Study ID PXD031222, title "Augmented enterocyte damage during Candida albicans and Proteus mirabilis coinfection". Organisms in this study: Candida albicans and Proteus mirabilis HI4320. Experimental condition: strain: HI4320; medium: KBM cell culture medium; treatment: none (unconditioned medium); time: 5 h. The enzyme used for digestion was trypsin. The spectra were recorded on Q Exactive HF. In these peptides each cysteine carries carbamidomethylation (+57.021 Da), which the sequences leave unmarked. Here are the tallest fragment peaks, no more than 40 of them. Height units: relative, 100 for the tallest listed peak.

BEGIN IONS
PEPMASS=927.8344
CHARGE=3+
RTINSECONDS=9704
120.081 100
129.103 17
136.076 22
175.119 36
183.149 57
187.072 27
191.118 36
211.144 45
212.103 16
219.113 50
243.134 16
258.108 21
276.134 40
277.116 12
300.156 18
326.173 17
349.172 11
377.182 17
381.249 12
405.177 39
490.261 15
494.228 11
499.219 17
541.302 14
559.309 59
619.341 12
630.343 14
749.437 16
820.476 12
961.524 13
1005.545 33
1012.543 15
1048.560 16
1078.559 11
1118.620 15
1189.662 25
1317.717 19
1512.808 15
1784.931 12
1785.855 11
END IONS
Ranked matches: {"FAGEIPILGVCLGHQAIGQAFGASVIR": 0.90}
Modifications: only the fixed ones
Calculated monoisotopic mass: 2780.4796 Da
Share of listed intensity explained: 67%
Bonds covered: 11 of 26
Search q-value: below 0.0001
Protein: Para-aminobenzoate synthase glutamine amidotransferase component II (pabA, B4EZ62)
Taxon: Proteus mirabilis
Peaks accounted for: Imm-F at 120.08, y1 at 175.12, int IP-CO at 183.15, int GE at 187.07, a2 at 191.12, int IP at 211.14, b2 at 219.11, int EI at 243.13, int AGE at 258.11, b3 at 276.13, int GEI at 300.16, a4 at 377.18, int PILG at 381.25, b4 at 405.18, y7 at 749.44, y8 at 820.48, y10 at 1005.55, y11 at 1118.62, y12 at 1189.66, y13 at 1317.72, y17 at 1784.93